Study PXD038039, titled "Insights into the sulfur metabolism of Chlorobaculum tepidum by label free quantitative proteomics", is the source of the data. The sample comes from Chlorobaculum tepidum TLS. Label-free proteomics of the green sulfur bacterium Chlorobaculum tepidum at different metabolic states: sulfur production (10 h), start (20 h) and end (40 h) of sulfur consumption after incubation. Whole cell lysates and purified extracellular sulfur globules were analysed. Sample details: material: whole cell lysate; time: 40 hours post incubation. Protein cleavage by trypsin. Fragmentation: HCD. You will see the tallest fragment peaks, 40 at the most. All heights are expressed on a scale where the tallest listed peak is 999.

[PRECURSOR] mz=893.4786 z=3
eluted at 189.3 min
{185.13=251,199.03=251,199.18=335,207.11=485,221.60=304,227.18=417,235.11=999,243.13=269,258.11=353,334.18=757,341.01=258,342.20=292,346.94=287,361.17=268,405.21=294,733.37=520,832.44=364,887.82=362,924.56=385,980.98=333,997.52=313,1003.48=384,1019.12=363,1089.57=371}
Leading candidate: YAVALLEVAVEGNFLEKVTEDLQK
How sure: 90%
Also possible: none
Formula: C122H196N28O39; Explained intensity: 58%; Bonds covered: 6 of 23; Order not fixed by the main ion series: Y1-A2, L5-L15, E16-K17, T19-K24
Fragment annotation: 185.13 -> internal AL, 199.18 -> internal LL-CO, 207.11 -> a2, 227.18 -> internal LL, 235.11 -> b2, 243.13 -> internal LE, 334.18 -> b3, 342.20 -> internal LEV, 405.21 -> b4, 733.37 -> y6, 832.44 -> y7, 1089.57 -> y9